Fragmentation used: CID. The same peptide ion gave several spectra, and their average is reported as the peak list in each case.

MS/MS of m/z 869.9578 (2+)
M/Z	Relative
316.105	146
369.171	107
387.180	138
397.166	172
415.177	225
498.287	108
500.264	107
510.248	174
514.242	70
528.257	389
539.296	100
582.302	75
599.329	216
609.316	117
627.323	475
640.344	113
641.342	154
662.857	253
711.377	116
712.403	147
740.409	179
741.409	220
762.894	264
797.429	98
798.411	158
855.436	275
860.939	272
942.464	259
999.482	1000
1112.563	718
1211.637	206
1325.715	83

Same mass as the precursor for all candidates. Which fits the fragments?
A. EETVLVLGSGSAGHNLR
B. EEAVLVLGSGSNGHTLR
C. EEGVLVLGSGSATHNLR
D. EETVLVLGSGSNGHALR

C = EEGVLVLGSGSATHNLR. In terms of matched b and y ions, the counts are 1 for A, 2 for B, 17 for C and 0 for D.

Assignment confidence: 99%
Explained peaks:
316.105 → b(3)
387.180 → a(4)
397.166 → b(4)-H2O
415.177 → b(4)
500.264 → a(5)
510.248 → b(5)-H2O
528.257 → b(5)
539.296 → y(4)
599.329 → a(6)
609.316 → b(6)-H2O
627.323 → b(6)
640.344 → y(5)
662.857 → y(13)^2+
711.377 → y(6)
712.403 → y(14)^2+
740.409 → b(7)
797.429 → b(8)
798.411 → y(7)
855.436 → y(8)
860.939 → prec-H2O^2+
942.464 → y(9)
999.482 → y(10)
1112.563 → y(11)
1211.637 → y(12)